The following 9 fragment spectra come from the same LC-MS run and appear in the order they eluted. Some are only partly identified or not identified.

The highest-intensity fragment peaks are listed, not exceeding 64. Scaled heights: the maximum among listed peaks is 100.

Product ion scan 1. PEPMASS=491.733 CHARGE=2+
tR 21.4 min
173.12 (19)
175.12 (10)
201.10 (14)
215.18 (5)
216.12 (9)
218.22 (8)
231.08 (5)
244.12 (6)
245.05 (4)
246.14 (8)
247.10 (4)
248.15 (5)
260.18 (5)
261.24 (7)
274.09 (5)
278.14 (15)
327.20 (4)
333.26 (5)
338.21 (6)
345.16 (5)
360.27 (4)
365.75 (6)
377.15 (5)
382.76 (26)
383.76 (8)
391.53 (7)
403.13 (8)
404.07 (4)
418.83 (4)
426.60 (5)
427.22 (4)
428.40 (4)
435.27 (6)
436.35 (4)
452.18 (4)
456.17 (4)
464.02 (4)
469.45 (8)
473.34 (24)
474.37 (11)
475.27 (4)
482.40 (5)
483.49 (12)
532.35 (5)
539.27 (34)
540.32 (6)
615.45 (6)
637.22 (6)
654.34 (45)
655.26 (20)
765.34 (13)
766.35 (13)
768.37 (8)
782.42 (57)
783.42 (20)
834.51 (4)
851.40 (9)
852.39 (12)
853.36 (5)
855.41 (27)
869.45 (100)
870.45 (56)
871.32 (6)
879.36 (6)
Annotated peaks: 173.12 is a2+ | 175.12 is y1+ | 201.10 is b2+ | 338.21 is y2+ | 382.76 is y6-H2O++ | 427.22 is b4-NH3+ | 452.18 is y3+ | 539.27 is y4+ | 540.32 is y4+ isotope | 654.34 is y5+ | 655.26 is y5+ isotope | 765.34 is y6-NH3+ | 782.42 is y6+ | 783.42 is y6+ isotope | 851.40 is y7-H2O+ | 852.39 is y7-NH3+ | 853.36 is y7-NH3+ isotope | 869.45 is y7+ | 870.45 is y7+ isotope
Putative IDs:
* ISQDSNYR - 98%
Chemical formula: C40H63N13O16
Explained intensity: 59%

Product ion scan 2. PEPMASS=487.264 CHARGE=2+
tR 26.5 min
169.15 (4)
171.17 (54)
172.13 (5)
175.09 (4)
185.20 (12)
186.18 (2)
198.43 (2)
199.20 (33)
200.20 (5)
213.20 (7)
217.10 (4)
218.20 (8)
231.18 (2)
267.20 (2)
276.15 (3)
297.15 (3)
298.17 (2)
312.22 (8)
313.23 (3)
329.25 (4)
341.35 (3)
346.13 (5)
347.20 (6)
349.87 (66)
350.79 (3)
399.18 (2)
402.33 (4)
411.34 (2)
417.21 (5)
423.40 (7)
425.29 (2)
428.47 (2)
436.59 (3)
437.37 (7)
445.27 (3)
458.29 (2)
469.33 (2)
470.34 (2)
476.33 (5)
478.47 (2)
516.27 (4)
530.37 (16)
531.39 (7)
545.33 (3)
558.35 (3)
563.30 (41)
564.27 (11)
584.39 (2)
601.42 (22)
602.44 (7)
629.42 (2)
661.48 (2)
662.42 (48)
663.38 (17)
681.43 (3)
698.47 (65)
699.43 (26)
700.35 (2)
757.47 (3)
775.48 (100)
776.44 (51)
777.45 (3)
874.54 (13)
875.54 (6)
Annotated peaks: 175.09 is y1+ | 312.22 is y2+ | 399.18 is y3+ | 458.29 is b4-H2O+ | 476.33 is b4+ | 558.35 is b5-NH3+ | 661.48 is y5+ | 662.42 is b6+ | 663.38 is b6+ isotope | 757.47 is y6-NH3+
Putative IDs:
* AQLYVSHR - 55%

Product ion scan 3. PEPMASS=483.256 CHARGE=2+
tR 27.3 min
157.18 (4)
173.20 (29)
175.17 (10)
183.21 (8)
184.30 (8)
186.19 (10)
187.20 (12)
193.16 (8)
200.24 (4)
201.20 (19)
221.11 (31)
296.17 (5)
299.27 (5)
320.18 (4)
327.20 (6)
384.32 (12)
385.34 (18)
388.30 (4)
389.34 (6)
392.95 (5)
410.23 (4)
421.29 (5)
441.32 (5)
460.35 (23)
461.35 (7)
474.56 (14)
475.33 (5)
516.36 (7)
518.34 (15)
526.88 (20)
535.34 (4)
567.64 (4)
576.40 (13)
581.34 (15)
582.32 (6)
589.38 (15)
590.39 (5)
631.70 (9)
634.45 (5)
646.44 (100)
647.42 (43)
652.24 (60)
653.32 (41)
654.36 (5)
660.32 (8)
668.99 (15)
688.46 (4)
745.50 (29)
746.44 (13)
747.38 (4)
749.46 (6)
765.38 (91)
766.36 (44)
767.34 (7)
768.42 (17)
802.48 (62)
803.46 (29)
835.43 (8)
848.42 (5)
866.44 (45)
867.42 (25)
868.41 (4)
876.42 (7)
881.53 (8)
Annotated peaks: 157.18 is y1-H2O+ | 175.17 is y1+ | 193.16 is a2+ | 221.11 is b2+ | 320.18 is b3+ | 389.34 is y3+ | 460.35 is y4+ | 461.35 is y4+ isotope | 474.56 is precursor-H2O++ | 589.38 is y5+ | 590.39 is y5+ isotope | 646.44 is y6+ | 647.42 is y6+ isotope | 660.32 is b7-H2O+ | 745.50 is y7+ | 746.44 is y7+ isotope | 802.48 is y8+ | 803.46 is y8+ isotope
Putative IDs:
* YGVGEATIR - 98%
Chemical formula: C42H68N12O14
Explained intensity: 38%

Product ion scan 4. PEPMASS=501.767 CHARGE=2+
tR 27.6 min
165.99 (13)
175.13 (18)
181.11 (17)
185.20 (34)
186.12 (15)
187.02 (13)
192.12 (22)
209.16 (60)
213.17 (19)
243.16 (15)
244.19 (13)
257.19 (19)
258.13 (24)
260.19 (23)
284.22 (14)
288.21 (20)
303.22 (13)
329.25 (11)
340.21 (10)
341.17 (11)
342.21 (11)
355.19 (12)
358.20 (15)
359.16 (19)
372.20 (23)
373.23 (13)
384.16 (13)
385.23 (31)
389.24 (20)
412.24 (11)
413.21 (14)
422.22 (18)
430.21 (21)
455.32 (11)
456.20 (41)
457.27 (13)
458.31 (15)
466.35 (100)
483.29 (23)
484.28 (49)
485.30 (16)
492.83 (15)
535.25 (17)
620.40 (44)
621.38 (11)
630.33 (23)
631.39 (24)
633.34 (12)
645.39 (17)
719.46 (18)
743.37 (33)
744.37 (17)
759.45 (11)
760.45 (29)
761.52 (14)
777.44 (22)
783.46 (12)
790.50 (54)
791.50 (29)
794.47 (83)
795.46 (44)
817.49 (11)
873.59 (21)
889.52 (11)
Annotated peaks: 181.11 is a2+ | 209.16 is b2+ | 260.19 is y2+ | 372.20 is b3+ | 466.35 is y7++ | 483.29 is b4-H2O+ | 492.83 is precursor-H2O++ | 630.33 is b5+ | 631.39 is y5+ | 743.37 is b6+ | 744.37 is b6+ isotope | 777.44 is y6-NH3+ | 794.47 is y6+ | 795.46 is y6+ isotope
Putative IDs:
* AHYEELLK - 75%

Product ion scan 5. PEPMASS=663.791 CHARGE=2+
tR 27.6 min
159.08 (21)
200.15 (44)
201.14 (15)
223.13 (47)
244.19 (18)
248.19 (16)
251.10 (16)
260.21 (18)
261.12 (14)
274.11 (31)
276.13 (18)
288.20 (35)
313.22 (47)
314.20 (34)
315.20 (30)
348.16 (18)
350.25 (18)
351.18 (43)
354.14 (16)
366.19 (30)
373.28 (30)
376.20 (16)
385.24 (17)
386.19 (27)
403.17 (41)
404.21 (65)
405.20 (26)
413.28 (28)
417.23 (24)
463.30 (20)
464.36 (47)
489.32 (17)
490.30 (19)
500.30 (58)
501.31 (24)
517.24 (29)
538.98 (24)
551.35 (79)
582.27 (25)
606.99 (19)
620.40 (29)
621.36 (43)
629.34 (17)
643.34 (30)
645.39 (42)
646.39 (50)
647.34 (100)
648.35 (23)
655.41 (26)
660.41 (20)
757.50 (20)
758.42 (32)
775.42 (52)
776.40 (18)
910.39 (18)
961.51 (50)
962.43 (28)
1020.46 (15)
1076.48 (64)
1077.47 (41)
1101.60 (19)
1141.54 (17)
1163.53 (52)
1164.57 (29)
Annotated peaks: 159.08 is imm. W | 223.13 is a2+ | 251.10 is b2+ | 276.13 is y2+ | 348.16 is b3-H2O+ | 366.19 is b3+ | 413.28 is y3+ | 500.30 is y4+ | 501.31 is y4+ isotope | 538.98 is y8++ | 629.34 is y5-H2O+ | 647.34 is y5+ | 648.35 is y5+ isotope | 775.42 is y6+ | 776.40 is y6+ isotope | 961.51 is y7+ | 962.43 is y7+ isotope | 1076.48 is y8+ | 1077.47 is y8+ isotope | 1163.53 is y9+ | 1164.57 is y9+ isotope
Putative IDs:
* YSDWQFSHEK - 99%
Chemical formula: C61H79N15O19
Explained intensity: 38%

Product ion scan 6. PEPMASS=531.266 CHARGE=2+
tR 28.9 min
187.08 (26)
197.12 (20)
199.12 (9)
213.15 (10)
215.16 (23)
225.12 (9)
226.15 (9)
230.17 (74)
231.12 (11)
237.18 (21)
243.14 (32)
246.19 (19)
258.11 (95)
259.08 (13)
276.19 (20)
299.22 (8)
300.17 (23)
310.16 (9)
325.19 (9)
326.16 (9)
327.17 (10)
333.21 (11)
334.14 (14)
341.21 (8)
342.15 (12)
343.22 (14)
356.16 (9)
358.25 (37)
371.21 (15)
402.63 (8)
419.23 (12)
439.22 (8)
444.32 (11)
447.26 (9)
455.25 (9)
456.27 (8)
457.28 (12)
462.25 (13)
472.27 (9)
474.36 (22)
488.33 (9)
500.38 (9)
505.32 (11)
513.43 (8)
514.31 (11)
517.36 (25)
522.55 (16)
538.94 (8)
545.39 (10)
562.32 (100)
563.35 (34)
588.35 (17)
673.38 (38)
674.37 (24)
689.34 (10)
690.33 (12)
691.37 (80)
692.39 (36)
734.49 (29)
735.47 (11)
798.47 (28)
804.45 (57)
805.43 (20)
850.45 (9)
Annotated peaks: nothing assigned
Putative IDs: unassigned

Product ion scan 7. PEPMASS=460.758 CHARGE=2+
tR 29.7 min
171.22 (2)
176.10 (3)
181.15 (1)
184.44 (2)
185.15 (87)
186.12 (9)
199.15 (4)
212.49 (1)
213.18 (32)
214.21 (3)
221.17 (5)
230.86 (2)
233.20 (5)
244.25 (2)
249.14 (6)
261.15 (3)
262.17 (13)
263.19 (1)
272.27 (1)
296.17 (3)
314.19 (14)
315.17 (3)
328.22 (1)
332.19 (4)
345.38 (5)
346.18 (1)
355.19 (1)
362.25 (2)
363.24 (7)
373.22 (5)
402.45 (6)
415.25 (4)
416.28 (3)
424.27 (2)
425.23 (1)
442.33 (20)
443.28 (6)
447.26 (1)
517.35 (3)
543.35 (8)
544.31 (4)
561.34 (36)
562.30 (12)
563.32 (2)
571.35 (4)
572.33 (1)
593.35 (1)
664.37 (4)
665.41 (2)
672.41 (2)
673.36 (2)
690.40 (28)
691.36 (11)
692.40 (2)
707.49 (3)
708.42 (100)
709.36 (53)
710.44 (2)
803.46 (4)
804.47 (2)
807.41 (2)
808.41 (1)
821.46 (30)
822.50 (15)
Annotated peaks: nothing assigned
Putative IDs: unassigned

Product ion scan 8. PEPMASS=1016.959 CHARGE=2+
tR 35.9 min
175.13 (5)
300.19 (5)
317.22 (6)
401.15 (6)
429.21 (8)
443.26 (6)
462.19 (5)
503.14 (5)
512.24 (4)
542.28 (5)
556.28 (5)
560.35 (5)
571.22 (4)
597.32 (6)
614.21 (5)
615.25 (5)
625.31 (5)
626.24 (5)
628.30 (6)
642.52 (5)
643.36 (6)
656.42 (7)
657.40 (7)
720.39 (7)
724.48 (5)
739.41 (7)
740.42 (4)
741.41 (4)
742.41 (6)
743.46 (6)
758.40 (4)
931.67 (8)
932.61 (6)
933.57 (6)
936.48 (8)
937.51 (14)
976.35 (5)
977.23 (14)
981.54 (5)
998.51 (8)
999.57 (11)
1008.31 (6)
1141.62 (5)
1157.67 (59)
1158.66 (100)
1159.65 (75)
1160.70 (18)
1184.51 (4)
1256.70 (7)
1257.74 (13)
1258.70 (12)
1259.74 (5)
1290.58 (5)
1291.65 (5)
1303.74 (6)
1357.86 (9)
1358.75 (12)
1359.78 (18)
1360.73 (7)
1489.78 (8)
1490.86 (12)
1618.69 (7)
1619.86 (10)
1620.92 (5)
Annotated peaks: nothing assigned
Putative IDs: no peptide assigned

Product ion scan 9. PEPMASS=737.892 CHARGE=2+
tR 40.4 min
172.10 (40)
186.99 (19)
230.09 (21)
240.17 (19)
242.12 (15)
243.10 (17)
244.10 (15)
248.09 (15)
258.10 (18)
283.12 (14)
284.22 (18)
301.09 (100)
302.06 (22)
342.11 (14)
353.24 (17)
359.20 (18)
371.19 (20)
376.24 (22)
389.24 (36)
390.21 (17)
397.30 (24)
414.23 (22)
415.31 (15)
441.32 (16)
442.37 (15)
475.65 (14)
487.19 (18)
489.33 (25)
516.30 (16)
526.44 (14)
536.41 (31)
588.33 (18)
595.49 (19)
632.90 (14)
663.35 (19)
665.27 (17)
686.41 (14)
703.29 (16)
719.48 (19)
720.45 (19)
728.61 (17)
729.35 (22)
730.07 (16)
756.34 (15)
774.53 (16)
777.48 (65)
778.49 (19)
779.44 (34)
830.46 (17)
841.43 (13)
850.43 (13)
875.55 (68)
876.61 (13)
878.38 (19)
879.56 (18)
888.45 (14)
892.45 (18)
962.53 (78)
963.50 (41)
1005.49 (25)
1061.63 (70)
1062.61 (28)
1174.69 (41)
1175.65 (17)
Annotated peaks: 172.10 is b2+ | 283.12 is b3-H2O+ | 301.09 is b3+ | 389.24 is y3+ | 414.23 is b4+ | 536.41 is y4+ | 665.27 is y5+ | 778.49 is y6+ | 875.55 is y7+ | 876.61 is y7+ isotope | 962.53 is y8+ | 963.50 is y8+ isotope | 1061.63 is y9+ | 1062.61 is y9+ isotope | 1174.69 is y10+ | 1175.65 is y10+ isotope
Putative IDs:
* NGEIVSPLEFIEK - 99%
Chemical formula: C67H107N15O22
Explained intensity: 41%

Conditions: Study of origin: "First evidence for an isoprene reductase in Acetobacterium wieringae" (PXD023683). Recorded for this sample: organism: enrichment culture (Acetobacterium wieringae and Comamonas sp.); material: cells; medium: H2/bicarbonate minimal medium; treatment: no isoprene; time: 10 days. Proteolysis was carried out with trypsin. Fragmentation: HCD; instrument: Orbitrap Fusion Lumos. Fragment m/z values are accurate only to about 0.5.